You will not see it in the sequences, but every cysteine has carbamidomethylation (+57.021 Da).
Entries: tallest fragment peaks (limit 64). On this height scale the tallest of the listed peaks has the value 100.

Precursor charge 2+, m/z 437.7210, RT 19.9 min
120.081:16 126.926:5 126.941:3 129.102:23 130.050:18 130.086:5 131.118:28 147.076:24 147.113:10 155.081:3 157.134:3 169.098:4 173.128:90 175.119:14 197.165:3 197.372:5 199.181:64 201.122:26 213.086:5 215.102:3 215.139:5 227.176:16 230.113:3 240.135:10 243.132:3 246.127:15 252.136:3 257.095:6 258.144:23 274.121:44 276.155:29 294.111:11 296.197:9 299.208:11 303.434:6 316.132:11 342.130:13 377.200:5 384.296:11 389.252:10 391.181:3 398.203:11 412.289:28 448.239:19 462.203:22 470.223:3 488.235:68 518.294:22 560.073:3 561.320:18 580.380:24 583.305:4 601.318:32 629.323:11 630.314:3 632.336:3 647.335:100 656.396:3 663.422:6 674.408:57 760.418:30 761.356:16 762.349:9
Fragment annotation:
147.113  y1
276.155  y2
391.181  y3
488.235  y4
601.318  y5
761.356  y6
274.121  b2
129.102  y1-H2O
130.086  y1-NH3
258.144  y2-H2O
470.223  y4-H2O
583.305  y5-H2O
246.127  a2
342.130  int(PDE)
Sequences that fit:
1. LCLPDEK (50%)
2. LCIPDEK (50%)
The I/L forms fit the peaks equally well.

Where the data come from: The proteins underwent trypsin digestion. Peptide fragmentation: HCD.